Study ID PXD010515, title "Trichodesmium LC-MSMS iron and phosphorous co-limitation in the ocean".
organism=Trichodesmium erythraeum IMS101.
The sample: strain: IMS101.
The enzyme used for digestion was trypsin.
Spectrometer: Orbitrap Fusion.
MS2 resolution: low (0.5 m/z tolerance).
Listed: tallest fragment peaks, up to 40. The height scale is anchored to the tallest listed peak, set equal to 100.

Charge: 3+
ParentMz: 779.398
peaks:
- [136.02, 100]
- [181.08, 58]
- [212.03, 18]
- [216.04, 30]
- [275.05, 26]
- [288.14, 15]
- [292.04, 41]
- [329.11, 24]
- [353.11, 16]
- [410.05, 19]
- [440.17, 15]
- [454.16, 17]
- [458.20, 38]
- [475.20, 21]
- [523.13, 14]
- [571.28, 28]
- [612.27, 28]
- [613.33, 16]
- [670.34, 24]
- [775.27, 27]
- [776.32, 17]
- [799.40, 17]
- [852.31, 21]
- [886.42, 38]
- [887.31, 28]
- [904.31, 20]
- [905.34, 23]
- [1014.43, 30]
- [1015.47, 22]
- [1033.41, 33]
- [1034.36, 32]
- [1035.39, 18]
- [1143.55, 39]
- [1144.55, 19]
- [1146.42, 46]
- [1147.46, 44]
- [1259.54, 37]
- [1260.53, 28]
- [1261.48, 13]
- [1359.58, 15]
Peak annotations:
Imm-Y	136.02
b2-NH3	275.05
b2	292.04
y4-NH3	458.20
y4	475.20
y5	612.27
y6	775.27
y6+i	776.32
y7	904.31
y8	1033.41
y9	1146.42
y10	1259.54
y10+i	1260.53
Sequence: YQSQLAGTEVLLEEYHSQLK [0.90]
Formula: C104H162N26O35 | Calculated mass: 2335.1696 Da | Share of listed intensity explained: 41% | Bond coverage: 8 of 19 | Species: Trichodesmium erythraeum | Neutral mass: 2335.172 Da | Residues the ladder does not order: Y1-Q2, S3-V10, S17-K20